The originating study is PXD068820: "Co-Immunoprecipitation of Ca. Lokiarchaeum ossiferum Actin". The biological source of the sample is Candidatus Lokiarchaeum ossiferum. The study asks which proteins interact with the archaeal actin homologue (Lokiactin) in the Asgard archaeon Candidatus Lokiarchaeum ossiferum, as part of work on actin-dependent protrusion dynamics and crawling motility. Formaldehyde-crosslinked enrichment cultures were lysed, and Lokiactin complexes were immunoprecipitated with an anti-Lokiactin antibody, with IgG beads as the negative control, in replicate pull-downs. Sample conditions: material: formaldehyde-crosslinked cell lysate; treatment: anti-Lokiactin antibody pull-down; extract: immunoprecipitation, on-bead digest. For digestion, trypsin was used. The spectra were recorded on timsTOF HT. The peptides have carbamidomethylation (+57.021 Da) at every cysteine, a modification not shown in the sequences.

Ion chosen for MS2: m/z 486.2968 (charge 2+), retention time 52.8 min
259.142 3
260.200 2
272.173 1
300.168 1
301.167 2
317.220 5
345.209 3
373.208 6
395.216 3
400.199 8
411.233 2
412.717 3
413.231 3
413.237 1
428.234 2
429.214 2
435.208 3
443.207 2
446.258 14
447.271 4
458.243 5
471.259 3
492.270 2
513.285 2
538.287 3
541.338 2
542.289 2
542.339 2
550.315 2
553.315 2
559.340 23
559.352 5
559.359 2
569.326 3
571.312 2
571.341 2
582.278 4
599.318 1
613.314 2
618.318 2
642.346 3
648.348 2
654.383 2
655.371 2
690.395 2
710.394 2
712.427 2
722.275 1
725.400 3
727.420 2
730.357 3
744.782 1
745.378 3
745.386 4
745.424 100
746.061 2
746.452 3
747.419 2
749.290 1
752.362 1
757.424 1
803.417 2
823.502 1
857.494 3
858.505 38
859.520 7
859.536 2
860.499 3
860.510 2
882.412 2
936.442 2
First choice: IIWLEGLK (confidence 0.99)
PTMs: none; Theoretical neutral mass: 970.5852 Da; Mass error: -6.3 ppm; Share of listed intensity explained: 56%; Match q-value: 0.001; Protein match: Glutamate--tRNA ligase (NEF87_001985, A0ABY6HQA7); Location: 7-14; Residues the ladder does not order: L7-K8
Peak annotations: y2 = 260.200, y3 = 317.220, y4 = 446.258, y5 = 559.340, y6 = 745.424, y7 = 858.505, b5 = 655.371, y5-H2O = 541.338, y6-H2O = 727.420, IW-CO internal = 272.173, IW internal = 300.168, LEGL internal = 413.237, WLE internal = 429.214